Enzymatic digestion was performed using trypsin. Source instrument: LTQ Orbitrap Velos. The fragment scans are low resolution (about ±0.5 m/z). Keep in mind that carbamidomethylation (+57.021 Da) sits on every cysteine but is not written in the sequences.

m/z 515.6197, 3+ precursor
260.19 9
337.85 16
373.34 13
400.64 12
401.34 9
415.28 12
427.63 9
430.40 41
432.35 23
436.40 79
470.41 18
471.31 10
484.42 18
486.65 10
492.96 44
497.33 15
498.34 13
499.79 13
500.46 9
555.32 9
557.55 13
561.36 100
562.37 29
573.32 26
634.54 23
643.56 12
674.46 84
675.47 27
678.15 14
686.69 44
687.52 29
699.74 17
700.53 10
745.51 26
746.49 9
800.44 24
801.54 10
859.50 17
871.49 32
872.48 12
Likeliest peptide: TAIESALNALETALK
Confidence in the match: confident, 99%
Modified residues: none
Theoretical neutral mass: 1543.8457 Da
Precursor mass error: -5.5 ppm
Share of listed intensity explained: 77%
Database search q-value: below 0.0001
Order not shown by the fragments: T1-A2, I3-E4, S5-A6, T12-A13, L14-K15
What each peak is: 260.19: y2 | 432.35: y4 | 561.36: y5 | 674.46: y6 | 337.85: y6++ | 745.51: y7 | 373.34: y7++ | 859.50: y8 | 430.40: y8++ | 686.69: y13++ | 415.28: b4 | 573.32: b6 | 800.44: b8 | 871.49: b9 | 436.40: b9++ | 492.96: b10++ | 643.56: b13++ | 555.32: b6-H2O | 634.54: b13-H2O++ | 562.37: y5 13C | 675.47: y6 13C | 746.49: y7 13C | 801.54: b8 13C | 872.48: b9 13C